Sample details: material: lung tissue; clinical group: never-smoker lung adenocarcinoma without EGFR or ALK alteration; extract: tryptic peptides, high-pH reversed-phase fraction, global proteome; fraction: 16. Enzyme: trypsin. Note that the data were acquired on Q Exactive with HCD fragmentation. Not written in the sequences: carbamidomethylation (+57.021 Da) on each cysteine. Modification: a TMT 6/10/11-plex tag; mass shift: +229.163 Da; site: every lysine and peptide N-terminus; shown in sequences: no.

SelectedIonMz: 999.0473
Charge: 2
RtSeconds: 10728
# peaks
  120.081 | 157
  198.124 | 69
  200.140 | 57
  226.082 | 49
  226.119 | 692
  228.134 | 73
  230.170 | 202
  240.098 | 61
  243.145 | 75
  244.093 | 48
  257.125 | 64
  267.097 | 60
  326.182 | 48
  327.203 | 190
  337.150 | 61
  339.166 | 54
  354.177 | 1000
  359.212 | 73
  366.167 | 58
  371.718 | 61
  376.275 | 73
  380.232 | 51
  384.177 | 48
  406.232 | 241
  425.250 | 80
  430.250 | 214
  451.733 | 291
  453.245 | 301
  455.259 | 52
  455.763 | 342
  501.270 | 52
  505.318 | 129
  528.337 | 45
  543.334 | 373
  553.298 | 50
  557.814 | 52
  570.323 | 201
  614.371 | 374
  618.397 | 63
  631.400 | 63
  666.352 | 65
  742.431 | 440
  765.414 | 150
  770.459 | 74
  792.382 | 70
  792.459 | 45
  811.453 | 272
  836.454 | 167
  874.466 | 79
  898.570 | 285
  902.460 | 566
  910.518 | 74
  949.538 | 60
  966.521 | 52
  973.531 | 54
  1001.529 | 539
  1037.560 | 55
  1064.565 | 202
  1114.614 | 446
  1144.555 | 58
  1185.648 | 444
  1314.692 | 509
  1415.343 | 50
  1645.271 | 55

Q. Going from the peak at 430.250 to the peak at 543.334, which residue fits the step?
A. The peaks are 113.084 apart, matching leucine or isoleucine (L/I) with residue mass 113.084.

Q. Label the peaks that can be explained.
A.
570.32 y5
359.21 b1 +E
430.25 b2 +A
543.33 b3 +L
614.37 b4 +A
742.43 b5 +Q
902.46 b6 +C
1001.53 b7 +V
1114.61 b8 +L
1185.65 b9 +A
1314.69 b10 +E
327.20 y3-H2O
455.26 y4-H2O
553.30 y5-NH3
874.47 a6
973.53 a7
354.18 internal-PQQ
453.25 internal-PQQV
230.17 intact tag

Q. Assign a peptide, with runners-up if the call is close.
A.
#1 EALAQCVLAEIPQQVV, 0.99

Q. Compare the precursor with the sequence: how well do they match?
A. The m/z calculates to 999.0506, so the error is -3.3 ppm.

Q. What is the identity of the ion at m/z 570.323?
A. That peak, m/z 570.323, is y5: the last 5 residues (PQQVV), charge 1+.

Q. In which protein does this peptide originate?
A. Copine-3 (CPNE3, O75131), residues 501 to 516.